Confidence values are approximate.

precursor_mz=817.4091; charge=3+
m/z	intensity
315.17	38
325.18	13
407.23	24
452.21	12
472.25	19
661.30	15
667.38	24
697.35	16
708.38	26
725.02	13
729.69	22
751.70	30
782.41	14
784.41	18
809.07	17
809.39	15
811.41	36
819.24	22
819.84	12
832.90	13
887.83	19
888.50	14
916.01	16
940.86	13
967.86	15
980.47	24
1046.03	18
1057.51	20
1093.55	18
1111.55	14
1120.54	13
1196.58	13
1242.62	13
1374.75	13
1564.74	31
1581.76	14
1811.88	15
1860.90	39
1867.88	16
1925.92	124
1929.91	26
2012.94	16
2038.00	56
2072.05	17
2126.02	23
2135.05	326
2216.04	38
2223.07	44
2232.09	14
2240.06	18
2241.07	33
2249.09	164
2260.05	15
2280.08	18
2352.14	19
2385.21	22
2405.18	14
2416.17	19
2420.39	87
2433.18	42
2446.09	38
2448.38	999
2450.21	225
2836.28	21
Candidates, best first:
- SINPLGGFVHYGEVTN[-17.0265]DFIM[+15.9949]LK (prob. 40%)
Precursor neutral mass: 2449.205 Da
Identified fragments: precursor 2450.21 | y17 1925.92 | b3 315.17 | precursor-H2O(3+) 811.41 | y5 667.38 | y8 980.47 | y3 407.23 | y19-CH4SO 2072.05 | y15 1811.88 | y6 782.41 | y20-H2O 2232.09 | y14(2+) 832.90 | b12 1242.62

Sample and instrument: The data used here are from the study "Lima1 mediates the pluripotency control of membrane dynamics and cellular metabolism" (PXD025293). Species sampled: Mus musculus. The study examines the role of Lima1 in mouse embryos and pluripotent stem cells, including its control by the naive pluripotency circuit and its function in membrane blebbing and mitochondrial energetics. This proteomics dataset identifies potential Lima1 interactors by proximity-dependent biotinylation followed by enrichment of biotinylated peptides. Enzyme: trypsin. Run on timsTOF Pro. The software merged each recognised isotope cluster into one peak at charge 1.